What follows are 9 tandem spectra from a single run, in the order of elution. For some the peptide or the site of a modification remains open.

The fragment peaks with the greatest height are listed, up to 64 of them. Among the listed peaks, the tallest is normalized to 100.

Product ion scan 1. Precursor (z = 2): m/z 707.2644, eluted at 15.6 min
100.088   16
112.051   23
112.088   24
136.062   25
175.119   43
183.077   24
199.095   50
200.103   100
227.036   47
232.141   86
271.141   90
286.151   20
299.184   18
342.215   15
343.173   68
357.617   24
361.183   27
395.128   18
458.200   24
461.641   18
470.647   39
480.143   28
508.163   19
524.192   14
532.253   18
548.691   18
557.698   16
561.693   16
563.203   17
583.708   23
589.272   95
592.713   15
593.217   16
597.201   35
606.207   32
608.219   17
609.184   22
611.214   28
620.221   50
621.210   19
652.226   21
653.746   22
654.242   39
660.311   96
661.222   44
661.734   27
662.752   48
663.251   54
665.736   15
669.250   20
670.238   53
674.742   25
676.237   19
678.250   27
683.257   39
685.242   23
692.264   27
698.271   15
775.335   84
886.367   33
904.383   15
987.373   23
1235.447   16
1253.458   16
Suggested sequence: AQAVSEDAGGNEGR plus an iron(III) ion in place of three protons (+52.911 Da), site not determined
Posterior probability: 90%
Also possible: n/a
Species: Homo sapiens
Marked peaks: y1 = 175.12 | y2 = 232.14 | y3 = 361.18 | y5 = 532.25 | y6 = 589.27 | y7 = 660.31 | y8 = 775.34 | b2 = 200.10 | b3 = 271.14 | y3-H2O = 343.17 | y4-NH3 = 458.20 | b2-NH3 = 183.08 | imm. R-NH3 = 112.09

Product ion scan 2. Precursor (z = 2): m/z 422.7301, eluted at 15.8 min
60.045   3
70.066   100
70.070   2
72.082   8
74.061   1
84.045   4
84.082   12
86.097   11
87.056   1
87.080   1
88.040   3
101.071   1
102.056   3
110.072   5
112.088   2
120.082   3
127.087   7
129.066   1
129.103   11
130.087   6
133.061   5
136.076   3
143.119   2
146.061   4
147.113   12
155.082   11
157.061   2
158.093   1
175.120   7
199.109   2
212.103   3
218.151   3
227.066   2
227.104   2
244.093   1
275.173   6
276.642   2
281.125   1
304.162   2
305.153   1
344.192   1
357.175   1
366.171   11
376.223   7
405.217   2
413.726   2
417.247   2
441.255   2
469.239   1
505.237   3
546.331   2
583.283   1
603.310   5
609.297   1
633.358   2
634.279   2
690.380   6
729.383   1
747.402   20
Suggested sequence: PGGSGLTGAK
Posterior probability: 99%
Also possible: n/a
Matched intensity: 70% | Bond coverage: 8 of 9 | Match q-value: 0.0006 | Species: Homo sapiens | Order not shown by the fragments: G5-L6
Marked peaks: y1 = 147.11 | y2 = 218.15 | y3 = 275.17 | y4 = 376.22 | y6 = 546.33 | y7 = 633.36 | y8 = 690.38 | y9 = 747.40 | b2 = 155.08 | b3 = 212.10 | b6 = 469.24 | y1-H2O = 129.10 | y1-NH3 = 130.09 | b4-H2O = 281.13 | b8-H2O = 609.30 | a2 = 127.09 | prec-H2O^2 = 413.73 | int. GA-CO = 101.07 | int. GA = 129.07 | imm. S = 60.05 | imm. P = 70.07 | imm. T = 74.06 | imm. K-NH3 = 84.08 | imm. L/I = 86.10

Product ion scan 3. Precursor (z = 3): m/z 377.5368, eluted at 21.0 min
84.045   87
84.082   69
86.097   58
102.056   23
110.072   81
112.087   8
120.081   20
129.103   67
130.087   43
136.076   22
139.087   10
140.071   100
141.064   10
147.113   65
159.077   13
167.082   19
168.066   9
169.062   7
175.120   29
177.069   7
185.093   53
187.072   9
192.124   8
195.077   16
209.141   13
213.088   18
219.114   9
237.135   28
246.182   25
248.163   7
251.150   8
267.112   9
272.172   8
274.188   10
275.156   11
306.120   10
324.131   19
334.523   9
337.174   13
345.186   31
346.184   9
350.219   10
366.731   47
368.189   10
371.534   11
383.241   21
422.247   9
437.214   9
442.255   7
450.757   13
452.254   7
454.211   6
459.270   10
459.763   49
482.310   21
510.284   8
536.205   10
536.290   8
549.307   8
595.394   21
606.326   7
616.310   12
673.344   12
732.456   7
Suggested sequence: E[-18.0106]TGEHLVHVK
Posterior probability: 60%
Also possible: ET[-18.0106]GEHLVHVK (25%); ETGE[-18.0106]HLVHVK (5%)
Species: Homo sapiens
Marked peaks for the leading candidate: y1 = 147.11 | y2 = 246.18 | y3 = 383.24 | y3^2 = 192.12 | y4 = 482.31 | y5 = 595.39 | y6 = 732.46 | y6^2 = 366.73 | y8^2 = 459.76 | y9^2 = 510.28 | b2 = 213.09 | y1-H2O = 129.10 | y1-NH3 = 130.09 | y7-H2O^2 = 422.25 | y8-H2O^2 = 450.76 | b2-H2O = 195.08 | a1 = 84.05 | a2 = 185.09 | prec-H2O^3 = 371.53 | int. TG = 159.08 | int. GE-H2O = 169.06 | int. GE = 187.07 | int. VH-CO = 209.14 | int. VH = 237.14 | int. HL = 251.15 | int. EH = 267.11 | int. GEH-H2O = 306.12 | int. GEH = 324.13 | int. HLV = 350.22 | int. GEHL = 437.21 | imm. K-NH3 = 84.08 | imm. L/I = 86.10 | imm. E = 102.06 | imm. H = 110.07

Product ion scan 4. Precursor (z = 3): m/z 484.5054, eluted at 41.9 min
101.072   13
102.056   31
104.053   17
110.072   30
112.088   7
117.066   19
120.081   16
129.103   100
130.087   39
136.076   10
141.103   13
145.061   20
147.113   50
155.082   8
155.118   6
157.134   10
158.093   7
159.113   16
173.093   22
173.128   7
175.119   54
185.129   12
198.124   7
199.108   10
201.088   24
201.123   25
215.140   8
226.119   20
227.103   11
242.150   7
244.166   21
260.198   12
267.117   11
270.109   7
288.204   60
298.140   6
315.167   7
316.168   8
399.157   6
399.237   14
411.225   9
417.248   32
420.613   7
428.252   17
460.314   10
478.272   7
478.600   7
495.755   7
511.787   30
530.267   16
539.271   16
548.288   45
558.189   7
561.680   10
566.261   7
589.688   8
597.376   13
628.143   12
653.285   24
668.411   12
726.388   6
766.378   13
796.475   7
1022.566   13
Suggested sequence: GSVSDEEM[+15.9949]MELR and an iron(III) ion in place of three protons (+52.911 Da), position not fixed by the fragments
Posterior probability: 90%
Also possible: n/a
Species: Homo sapiens
Marked peaks: y1 = 175.12 | y2 = 288.20 | y3 = 417.25 | y4 = 548.29 | b2 = 145.06 | b6 = 628.14 | y1-NH3 = 158.09 | y3-H2O = 399.24 | b3-H2O = 226.12 | a2 = 117.07 | imm. E = 102.06 | imm. M = 104.05 | imm. R-NH3 = 112.09

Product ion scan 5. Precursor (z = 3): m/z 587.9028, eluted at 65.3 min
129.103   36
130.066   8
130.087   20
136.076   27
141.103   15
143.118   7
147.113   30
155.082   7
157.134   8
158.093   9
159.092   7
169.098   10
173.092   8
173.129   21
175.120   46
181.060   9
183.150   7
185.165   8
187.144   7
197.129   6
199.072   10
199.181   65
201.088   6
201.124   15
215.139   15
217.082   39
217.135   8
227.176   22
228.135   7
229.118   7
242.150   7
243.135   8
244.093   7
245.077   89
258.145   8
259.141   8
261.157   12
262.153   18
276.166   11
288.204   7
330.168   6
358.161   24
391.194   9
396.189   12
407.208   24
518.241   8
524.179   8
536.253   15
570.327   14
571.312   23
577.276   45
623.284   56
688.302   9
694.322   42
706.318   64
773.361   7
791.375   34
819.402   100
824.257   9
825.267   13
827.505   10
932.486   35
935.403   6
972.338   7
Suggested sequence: ILDQGEDFPASEMTR, carrying an iron(III) ion in place of three protons (+52.911 Da) at an undetermined site
Posterior probability: 90%
Also possible: n/a
Species: Homo sapiens
Marked peaks: y1 = 175.12 | y2 = 276.17 | y3 = 407.21 | y4 = 536.25 | y5 = 623.28 | y6 = 694.32 | y7 = 791.38 | y7^2 = 396.19 | b2 = 227.18 | y1-NH3 = 158.09 | y2-NH3 = 259.14 | y4-H2O = 518.24 | y7-H2O = 773.36 | a2 = 199.18

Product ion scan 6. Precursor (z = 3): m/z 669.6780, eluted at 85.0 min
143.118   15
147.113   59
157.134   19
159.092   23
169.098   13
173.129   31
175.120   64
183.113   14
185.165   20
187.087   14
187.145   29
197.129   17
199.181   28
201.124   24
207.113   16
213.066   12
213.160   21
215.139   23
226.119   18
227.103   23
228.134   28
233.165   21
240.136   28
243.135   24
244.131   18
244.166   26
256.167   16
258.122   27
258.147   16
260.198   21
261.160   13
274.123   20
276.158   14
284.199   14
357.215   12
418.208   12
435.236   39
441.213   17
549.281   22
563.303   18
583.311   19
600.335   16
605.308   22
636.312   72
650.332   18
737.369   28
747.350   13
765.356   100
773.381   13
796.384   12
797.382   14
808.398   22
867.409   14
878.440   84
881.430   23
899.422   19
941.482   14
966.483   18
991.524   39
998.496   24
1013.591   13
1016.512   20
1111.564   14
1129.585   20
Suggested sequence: KDPELW[+3.9949]GSVLLESNPYR
Posterior probability: 90%
Also possible: n/a
Matched intensity: 48% | Bond coverage: 10 of 16 | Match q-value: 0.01 | Species: Homo sapiens | Order not shown by the fragments: K1-D2, P3-L5, G7-V9, P15-Y16
Marked peaks: y1 = 175.12 | y3 = 435.24 | y4 = 549.28 | y5 = 636.31 | y6 = 765.36 | y7 = 878.44 | y8 = 991.52 | b2 = 244.13 | b5 = 583.31 | b6 = 773.38 | b9 = 1016.51 | b10 = 1129.59 | y3-NH3 = 418.21 | y6-H2O = 747.35 | b2-H2O = 226.12 | b2-NH3 = 227.10 | b8-H2O = 899.42 | b9-H2O = 998.50 | int. VL-CO = 185.17 | int. VL = 213.16 | int. EL-CO = 215.14 | int. EL = 243.14 | int. GSVL = 357.22 | imm. W = 159.09

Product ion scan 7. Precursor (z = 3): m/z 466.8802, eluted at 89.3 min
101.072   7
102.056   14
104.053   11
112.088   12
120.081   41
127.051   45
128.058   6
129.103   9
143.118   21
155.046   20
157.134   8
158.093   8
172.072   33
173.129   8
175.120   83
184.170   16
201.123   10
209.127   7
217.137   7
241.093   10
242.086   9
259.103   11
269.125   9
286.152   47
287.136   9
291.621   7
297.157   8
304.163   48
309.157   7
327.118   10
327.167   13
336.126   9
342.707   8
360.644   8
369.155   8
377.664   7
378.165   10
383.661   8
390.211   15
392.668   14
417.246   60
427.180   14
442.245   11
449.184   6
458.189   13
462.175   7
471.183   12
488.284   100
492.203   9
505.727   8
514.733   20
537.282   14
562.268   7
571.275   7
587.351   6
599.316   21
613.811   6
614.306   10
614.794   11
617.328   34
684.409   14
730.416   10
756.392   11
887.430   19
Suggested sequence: no confident match

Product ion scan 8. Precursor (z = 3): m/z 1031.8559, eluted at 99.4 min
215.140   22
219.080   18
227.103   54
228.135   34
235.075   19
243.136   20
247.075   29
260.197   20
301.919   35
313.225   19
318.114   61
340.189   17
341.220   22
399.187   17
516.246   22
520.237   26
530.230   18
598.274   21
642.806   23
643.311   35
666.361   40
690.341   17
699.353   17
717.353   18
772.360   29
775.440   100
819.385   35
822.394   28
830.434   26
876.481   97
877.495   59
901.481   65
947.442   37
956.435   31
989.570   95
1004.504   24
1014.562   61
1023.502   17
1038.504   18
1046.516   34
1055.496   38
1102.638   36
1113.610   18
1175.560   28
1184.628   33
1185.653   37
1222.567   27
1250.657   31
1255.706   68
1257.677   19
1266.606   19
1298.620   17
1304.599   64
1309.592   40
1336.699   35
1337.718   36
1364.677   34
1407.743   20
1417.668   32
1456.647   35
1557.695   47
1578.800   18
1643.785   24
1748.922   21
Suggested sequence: VQN[+0.9840]GAEQDLVQTLSC[+57.0215]LSM[+15.9949]IITPAFAELK
Posterior probability: 75%
Also possible: VQNGAEQ[+0.9840]DLVQTLSC[+57.0215]LSM[+15.9949]IITPAFAELK (5%); none of these (20%)
Marked peaks for the leading candidate: y2 = 260.20 | y7 = 775.44 | y8 = 876.48 | y9 = 989.57 | y10 = 1102.64 | y12 = 1336.70 | b2 = 228.14 | b9 = 956.44 | b10 = 1055.50 | b12-H2O = 1266.61 | int. LVQ = 341.22 | int. PAFAE = 516.25

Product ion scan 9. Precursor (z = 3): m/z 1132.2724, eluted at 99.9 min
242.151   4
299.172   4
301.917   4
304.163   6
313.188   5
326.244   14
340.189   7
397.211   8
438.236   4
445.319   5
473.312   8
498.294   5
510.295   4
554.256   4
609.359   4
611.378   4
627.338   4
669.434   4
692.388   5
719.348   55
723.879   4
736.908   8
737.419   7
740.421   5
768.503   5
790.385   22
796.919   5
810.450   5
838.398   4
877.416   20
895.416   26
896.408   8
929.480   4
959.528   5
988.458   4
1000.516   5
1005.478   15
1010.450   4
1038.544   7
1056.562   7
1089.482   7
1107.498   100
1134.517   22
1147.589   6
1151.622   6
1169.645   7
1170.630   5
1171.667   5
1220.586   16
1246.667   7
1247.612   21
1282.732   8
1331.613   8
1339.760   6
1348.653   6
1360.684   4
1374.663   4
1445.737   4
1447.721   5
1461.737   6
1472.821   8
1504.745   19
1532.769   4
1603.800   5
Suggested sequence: LLAEALESQTLLGPLELVGSLLEQSAPW[+3.9949]QER
Posterior probability: 85%
Also possible: none of these (15%)
Matched intensity: 44% | Bond coverage: 18 of 30 | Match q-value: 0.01 | Species: Homo sapiens | Order not shown by the fragments: L1-A5, S8-T10, P14-L17, P27-Q29, E30-R31
Marked peaks: y2 = 304.16 | y5 = 719.35 | y6 = 790.39 | y7 = 877.42 | y8 = 1005.48 | y9 = 1134.52 | y10 = 1247.61 | y11 = 1360.68 | y12 = 1447.72 | y13 = 1504.75 | y14 = 1603.80 | b5 = 498.29 | b6 = 611.38 | b7 = 740.42 | b10 = 1056.56 | b11 = 1169.65 | b12 = 1282.73 | b13 = 1339.76 | y8-NH3 = 988.46 | b10-H2O = 1038.54 | b11-H2O = 1151.62 | int. PLE = 340.19 | int. GPLE = 397.21 | int. PLELVG = 609.36

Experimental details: Derived from Homo sapiens. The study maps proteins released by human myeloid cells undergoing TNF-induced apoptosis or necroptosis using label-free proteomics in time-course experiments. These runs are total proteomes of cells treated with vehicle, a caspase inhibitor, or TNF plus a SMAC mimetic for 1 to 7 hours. Conditions of this sample: time: 7 h; method: label-free. The enzyme used for digestion was trypsin. Precursor fragmentation: HCD.